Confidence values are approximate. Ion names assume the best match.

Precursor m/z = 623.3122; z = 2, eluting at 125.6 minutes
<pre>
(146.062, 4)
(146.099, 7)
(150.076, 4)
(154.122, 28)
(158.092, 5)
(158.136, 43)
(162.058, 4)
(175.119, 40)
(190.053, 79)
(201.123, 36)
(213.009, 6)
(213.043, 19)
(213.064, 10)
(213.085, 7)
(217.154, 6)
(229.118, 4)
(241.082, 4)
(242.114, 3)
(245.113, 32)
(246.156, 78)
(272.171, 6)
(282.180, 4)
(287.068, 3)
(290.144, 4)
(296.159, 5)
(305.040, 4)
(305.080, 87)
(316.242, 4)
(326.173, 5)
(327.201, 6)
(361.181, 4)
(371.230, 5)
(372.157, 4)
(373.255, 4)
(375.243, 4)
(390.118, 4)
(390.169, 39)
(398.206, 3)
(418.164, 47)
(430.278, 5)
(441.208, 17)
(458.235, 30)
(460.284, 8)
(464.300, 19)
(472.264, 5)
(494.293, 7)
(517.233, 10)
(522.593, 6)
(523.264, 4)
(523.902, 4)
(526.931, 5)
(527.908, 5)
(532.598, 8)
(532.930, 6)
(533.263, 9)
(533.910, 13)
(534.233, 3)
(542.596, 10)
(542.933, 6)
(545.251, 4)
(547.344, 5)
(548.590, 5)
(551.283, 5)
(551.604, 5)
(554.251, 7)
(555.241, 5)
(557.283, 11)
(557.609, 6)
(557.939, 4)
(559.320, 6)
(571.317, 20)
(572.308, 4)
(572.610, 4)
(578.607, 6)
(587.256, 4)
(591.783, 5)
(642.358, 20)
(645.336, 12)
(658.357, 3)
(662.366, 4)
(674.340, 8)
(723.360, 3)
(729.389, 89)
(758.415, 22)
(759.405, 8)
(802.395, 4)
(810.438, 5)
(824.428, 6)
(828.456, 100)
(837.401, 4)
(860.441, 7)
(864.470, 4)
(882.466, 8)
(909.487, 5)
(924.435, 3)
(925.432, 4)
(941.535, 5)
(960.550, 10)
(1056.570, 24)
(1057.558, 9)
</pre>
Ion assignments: 175.12 (y1 +R), 246.16 (y2 +A), 361.18 (y3 +D), 458.24 (y4 +P), 571.32 (y5 +L), 642.36 (y6 +A), 729.39 (y7 +S), 828.46 (y8 +V), 941.54 (y9 +I), 1056.57 (y10 +D), 190.05 (b1 +(+42.01)-M(+15.99)), 305.08 (b2 +D), 418.16 (b3 +I), 517.23 (b4 +V), 158.09 (y1-17), 441.21 (y4-17), 241.08 (b2-64), 287.07 (b2-18), 162.06 (a1), 390.17 (a3), 201.12 (internal DI-28), 213.09 (internal PD), 229.12 (internal DI), 282.18 (internal ALP), 326.17 (internal LPD), 371.23 (internal IVSA)
Ranking:
1. (+42.01)-M(+15.99)DIVSALPDAR | high, 99%
Elemental formula: C52H88N14O19S
Monoisotopic mass: 1244.6071 Da
Precursor error: +2.2 ppm
Share of listed intensity explained: 58%
Backbone bonds with an ion: 10 of 10
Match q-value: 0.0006
Protein: MYND-type domain-containing protein (CHLRE_05g232300v5, A0A2K3DRW6)
Protein positions: 1-11
Protein's organism: Chlamydomonas reinhardtii
Precursor neutral mass: 1244.610 Da
Order taken from the database: none

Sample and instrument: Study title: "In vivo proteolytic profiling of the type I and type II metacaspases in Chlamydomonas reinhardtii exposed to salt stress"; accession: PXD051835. The sample is from Chlamydomonas reinhardtii. Experimental condition: material: cells; extract: N-terminal peptides enriched by strong cation exchange; mix: wild type (light label) and metacaspase mutant (heavy label). Protease: trypsin. Which instrument and fragmentation? Q Exactive HF and HCD.